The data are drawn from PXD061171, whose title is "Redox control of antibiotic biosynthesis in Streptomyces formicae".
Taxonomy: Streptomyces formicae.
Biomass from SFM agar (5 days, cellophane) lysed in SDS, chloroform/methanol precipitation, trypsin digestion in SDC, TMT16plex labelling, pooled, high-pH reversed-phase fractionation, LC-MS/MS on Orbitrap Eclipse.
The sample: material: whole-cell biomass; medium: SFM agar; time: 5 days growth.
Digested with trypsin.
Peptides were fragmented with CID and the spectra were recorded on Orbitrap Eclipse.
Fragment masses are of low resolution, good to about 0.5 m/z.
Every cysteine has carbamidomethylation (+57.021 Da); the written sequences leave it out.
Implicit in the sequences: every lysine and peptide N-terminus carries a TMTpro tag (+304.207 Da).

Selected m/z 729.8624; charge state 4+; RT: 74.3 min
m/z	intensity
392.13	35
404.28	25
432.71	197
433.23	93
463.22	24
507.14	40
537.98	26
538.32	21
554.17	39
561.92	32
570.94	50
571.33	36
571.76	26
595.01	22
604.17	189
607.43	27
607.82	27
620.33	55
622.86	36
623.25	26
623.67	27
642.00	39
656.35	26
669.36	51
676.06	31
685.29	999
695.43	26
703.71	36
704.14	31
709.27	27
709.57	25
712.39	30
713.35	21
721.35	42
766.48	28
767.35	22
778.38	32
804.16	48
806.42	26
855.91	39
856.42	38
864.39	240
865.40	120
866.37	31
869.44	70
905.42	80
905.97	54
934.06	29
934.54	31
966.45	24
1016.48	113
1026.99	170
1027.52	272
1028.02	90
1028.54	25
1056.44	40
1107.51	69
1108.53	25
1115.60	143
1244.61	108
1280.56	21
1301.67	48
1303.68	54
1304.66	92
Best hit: VEGYEIHHGVADVVGGEPFLDGCR
ID confidence: confident
Competing matches: none
Modifications: only the fixed ones; Theoretical neutral mass: 2915.4197 Da; Precursor mass error: +0.3 ppm; Matched intensity: 51%; Bonds covered: 8 of 23; Protein match: Cobyric acid synthase (cobQ, A0A291Q5K4); Taxon: Streptomyces formicae; Order not fixed by the main ion series: E2-D12, G16-E17, P18-F19, G22-R24
Interpreted peaks:
392.13	35	y3
404.28	25	b1
432.71	197	y7^2+
433.23	93	?
463.22	24	?
507.14	40	y4
537.98	26	?
538.32	21	?
554.17	39	?
561.92	32	?
570.94	50	?
571.33	36	?
571.76	26	?
595.01	22	?
604.17	189	b14^3+ or y11^2+
607.43	27	?
607.82	27	?
620.33	55	y5
622.86	36	?
623.25	26	?
623.67	27	?
642.00	39	?
656.35	26	?
669.36	51	?
676.06	31	?
685.29	999	b17^3+
695.43	26	?
703.71	36	?
704.14	31	?
709.27	27	?
709.57	25	?
712.39	30	?
713.35	21	?
721.35	42	?
766.48	28	?
767.35	22	?
778.38	32	?
804.16	48	?
806.42	26	b12^2+
855.91	39	?
856.42	38	?
864.39	240	y7
865.40	120	y7 M+1
866.37	31	?
869.44	70	?
905.42	80	?
905.97	54	?
934.06	29	b15^2+
934.54	31	?
966.45	24	?
1016.48	113	?
1026.99	170	b17^2+
1027.52	272	?
1028.02	90	?
1028.54	25	?
1056.44	40	?
1107.51	69	y10
1108.53	25	y10 M+1
1115.60	143	b7-NH3
1244.61	108	?
1280.56	21	?
1301.67	48	?
1303.68	54	?
1304.66	92	?